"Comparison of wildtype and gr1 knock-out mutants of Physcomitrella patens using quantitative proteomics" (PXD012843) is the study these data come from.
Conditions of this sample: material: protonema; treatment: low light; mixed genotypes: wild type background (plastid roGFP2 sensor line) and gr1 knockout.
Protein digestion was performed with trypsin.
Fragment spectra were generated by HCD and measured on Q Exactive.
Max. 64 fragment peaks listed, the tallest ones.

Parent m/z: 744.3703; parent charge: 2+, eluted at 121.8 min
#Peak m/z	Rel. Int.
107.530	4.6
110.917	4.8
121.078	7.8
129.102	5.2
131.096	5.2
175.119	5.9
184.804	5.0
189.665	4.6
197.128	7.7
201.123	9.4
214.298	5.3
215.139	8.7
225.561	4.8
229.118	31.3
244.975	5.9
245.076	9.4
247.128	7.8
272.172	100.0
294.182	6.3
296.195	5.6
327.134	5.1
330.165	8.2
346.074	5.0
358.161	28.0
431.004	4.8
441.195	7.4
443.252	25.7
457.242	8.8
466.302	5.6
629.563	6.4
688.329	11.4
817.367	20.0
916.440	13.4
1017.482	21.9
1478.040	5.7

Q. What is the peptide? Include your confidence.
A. LDEITVEVDSDPR
P(correct): 0.90
Other possibilities: none found

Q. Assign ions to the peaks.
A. y1 at 175.12, int(IT-H2O) at 197.13, a2 at 201.12, int(IT) at 215.14, b2 at 229.12, int(DE) at 245.08, y2 at 272.17, a3 at 330.17, b3 at 358.16, int(EITV) at 443.25, y6 at 688.33, y7 at 817.37, y8 at 916.44, y9 at 1017.48

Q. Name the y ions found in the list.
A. y1, y2, y6, y7, y8 and y9.